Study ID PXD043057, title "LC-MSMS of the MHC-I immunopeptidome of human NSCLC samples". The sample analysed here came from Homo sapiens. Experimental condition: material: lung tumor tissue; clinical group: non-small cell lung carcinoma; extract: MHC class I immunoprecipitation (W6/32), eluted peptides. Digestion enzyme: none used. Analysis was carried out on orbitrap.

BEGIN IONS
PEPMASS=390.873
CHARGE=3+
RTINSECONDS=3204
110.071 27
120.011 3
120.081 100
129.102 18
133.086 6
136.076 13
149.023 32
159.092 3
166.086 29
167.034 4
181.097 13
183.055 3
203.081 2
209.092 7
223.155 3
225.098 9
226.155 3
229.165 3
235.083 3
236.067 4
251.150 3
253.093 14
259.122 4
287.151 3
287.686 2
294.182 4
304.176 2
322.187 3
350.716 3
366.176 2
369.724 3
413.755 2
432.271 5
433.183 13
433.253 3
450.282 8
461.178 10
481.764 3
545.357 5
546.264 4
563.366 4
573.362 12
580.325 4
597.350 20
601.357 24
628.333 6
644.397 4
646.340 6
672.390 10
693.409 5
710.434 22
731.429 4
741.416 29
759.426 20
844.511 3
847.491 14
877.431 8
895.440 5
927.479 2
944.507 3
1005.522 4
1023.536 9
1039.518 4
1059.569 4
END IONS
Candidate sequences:
1) (-17.03)-QPDHLFRKF, 0.99
PTMs: cyclisation to pyroglutamate on the N-terminus
Share of listed intensity explained: 57%
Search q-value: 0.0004
From protein: HLA class II histocompatibility antigen, DO alpha chain (HLA-DOA, P06340)
Residues: 166-174
Neutral mass: 1169.597 Da
Annotation: 110.071 (immonium H); 120.081 (immonium F); 166.086 (y1); 181.097 (a2); 209.092 (b2); 223.155 (HL-CO internal); 225.098 (DH-CO internal); 251.150 (HL internal); 253.093 (DH internal); 294.182 (y2); 304.176 (FR internal); 366.176 (DHL internal); 432.271 (y3-H2O); 433.183 (a4); 433.253 (y3-NH3); 450.282 (y3); 461.178 (b4); 481.764 (y7++); 545.357 (LFRK internal); 580.325 (y4-NH3); 597.350 (y4); 693.409 (y5-NH3); 710.434 (y5); 847.491 (y6); 877.431 (b7); 944.507 (y7-H2O); 1005.522 (b8); 1059.569 (y8)